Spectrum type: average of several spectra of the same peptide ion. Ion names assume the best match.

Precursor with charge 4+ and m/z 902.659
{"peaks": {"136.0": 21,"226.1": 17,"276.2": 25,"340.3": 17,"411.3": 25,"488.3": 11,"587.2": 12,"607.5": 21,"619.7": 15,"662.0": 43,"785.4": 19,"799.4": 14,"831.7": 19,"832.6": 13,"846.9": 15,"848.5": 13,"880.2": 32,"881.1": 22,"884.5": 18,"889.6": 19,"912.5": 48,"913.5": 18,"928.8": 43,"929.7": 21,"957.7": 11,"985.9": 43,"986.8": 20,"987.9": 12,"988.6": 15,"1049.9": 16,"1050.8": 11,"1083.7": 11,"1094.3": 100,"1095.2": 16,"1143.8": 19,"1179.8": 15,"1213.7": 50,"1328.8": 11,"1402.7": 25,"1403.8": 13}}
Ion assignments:
276.2 → y2 +TR
488.3 → y4 +PD
1402.7 → y12
1094.3 → y19^2
1143.8 → y20^2 +V
799.4 → b8
912.5 → b9 +L
662.0 → b13^2
884.5 → a9
136.0 → imm(Y)
913.5 → b9+i
1403.8 → y12+i
Matches:
1) HAM[Oxidation]SPDSGLPQNAVPDYSQGHPENSISTWPDTR 90%
Modifications: oxidation on M3; Theoretical neutral mass: 3606.6070 Da; Matched intensity: 39%; Cleavages seen: 7 of 32

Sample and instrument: Species: Zea mays. Fragmentation: HCD. Expect fragment mass errors of up to 0.5 m/z.